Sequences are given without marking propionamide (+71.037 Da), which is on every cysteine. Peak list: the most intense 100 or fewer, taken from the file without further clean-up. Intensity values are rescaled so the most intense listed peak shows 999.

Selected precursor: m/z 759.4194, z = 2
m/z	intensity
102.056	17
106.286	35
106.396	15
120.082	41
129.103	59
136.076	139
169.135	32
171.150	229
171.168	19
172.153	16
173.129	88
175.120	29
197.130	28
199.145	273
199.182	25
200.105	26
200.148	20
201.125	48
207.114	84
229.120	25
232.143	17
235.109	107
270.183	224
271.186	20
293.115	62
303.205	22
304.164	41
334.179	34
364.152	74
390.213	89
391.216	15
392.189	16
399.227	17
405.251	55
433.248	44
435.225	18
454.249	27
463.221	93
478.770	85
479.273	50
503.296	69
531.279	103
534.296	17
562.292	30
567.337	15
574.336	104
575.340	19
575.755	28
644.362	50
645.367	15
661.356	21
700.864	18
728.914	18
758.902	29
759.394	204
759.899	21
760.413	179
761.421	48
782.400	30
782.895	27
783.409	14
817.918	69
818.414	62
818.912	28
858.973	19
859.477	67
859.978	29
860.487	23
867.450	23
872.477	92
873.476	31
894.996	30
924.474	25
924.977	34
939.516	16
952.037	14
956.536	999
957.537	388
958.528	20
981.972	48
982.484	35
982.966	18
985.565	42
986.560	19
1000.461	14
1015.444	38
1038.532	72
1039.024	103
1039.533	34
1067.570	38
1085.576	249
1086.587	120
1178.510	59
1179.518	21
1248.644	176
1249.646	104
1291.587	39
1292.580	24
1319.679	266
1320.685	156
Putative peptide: VVAYEPVWAIGTGR
Chance of being right: 90%
Mods: none
Elemental formula: C71H108N18O19
Calculated mass: 1516.8038 Da
Error: +13.5 ppm
Bonds covered: 10 of 13
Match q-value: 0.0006
Observed mass: 1516.824 Da
Matched peaks: 175.12: y1 +R; 232.14: y2 +G; 390.21: y4 +GT; 503.30: y5 +I; 574.34: y6 +A; 859.48: y8 +VW; 956.54: y9 +P; 478.77: y9²⁺; 1085.58: y10 +E; 1248.64: y11 +Y; 1319.68: y12 +A; 199.15: b2 +VV; 270.18: b3 +A; 433.25: b4 +Y; 562.29: b5 +E; 939.52: y9-NH3; 1067.57: y10-H2O; 534.30: y10-H2O²⁺; 700.86: y13-H2O²⁺; 171.15: a2; 405.25: a4; 169.14: int PV-CO; 197.13: int PV; 207.11: int AY-CO; 235.11: int AY; 293.12: int YE; 334.18: int VAY; 364.15: int AYE; 454.25: int PVWA; 463.22: int VAYE; 102.06: imm. E; 136.08: imm. Y; 172.15: a2+i; 200.15: b2+i; 271.19: b3+i; 391.22: y4+i; 479.27: y9²⁺+i; 575.34: y6+i; 860.49: y8+i; 957.54: y9+i; 1086.59: y10+i; 1249.65: y11+i; 1320.69: y12+i

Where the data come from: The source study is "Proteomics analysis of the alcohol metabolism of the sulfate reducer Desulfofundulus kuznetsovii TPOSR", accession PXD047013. Taxon: Desulfofundulus sp. TPOSR. The sample: strain: TPOSR (DSM 110707); genome: GCF_011393055.1; material: cells; treatment: lactate (20 mM) as electron donor; time: mid-exponential phase. The proteins underwent trypsin digestion. Recorded with HCD fragmentation (instrument: Orbitrap Exploris 480).